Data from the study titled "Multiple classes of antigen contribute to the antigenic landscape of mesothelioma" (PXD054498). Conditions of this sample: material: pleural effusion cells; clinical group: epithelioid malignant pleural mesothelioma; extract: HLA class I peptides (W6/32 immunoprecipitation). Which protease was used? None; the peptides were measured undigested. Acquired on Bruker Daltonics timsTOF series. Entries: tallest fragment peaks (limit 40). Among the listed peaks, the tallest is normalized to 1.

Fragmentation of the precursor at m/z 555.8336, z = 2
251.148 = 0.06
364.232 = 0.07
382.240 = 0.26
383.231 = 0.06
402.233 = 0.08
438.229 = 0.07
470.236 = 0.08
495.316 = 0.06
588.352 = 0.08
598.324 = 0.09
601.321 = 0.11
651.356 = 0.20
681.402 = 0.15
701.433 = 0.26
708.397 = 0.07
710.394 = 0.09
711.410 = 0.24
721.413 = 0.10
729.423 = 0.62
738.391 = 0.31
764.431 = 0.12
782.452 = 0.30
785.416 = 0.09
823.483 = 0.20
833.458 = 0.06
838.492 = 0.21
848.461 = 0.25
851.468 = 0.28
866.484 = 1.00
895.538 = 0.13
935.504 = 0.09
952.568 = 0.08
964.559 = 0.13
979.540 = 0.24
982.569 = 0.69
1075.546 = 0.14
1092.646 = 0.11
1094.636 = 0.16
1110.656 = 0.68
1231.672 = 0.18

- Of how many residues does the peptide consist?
  Its length is 9 residues.

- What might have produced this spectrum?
  KSLTWIHLL [99%]

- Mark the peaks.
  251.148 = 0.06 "int. IH"
364.232 = 0.07 "y3-H2O"
382.240 = 0.26 "y3"
383.231 = 0.06 "?"
402.233 = 0.08 "?"
438.229 = 0.07 "?"
470.236 = 0.08 "?"
495.316 = 0.06 "y4"
588.352 = 0.08 "?"
598.324 = 0.09 "b5-H2O"
601.321 = 0.11 "?"
651.356 = 0.20 "?"
681.402 = 0.15 "y5"
701.433 = 0.26 "a6"
708.397 = 0.07 "?"
710.394 = 0.09 "?"
711.410 = 0.24 "b6-H2O"
721.413 = 0.10 "?"
729.423 = 0.62 "b6"
738.391 = 0.31 "?"
764.431 = 0.12 "y6-H2O"
782.452 = 0.30 "y6"
785.416 = 0.09 "?"
823.483 = 0.20 "?"
833.458 = 0.06 "?"
838.492 = 0.21 "a7"
848.461 = 0.25 "b7-H2O"
851.468 = 0.28 "?"
866.484 = 1.00 "b7"
895.538 = 0.13 "y7"
935.504 = 0.09 "?"
952.568 = 0.08 "?"
964.559 = 0.13 "y8-H2O"
979.540 = 0.24 "b8"
982.569 = 0.69 "y8"
1075.546 = 0.14 "?"
1092.646 = 0.11 "?"
1094.636 = 0.16 "?"
1110.656 = 0.68 "prec"
1231.672 = 0.18 "?"

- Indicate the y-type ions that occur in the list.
  y3, y4, y5, y6, y7 and y8.

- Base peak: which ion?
  The ion at m/z 866.484 is b7, corresponding to the first 7 residues (KSLTWIH), charge 1+.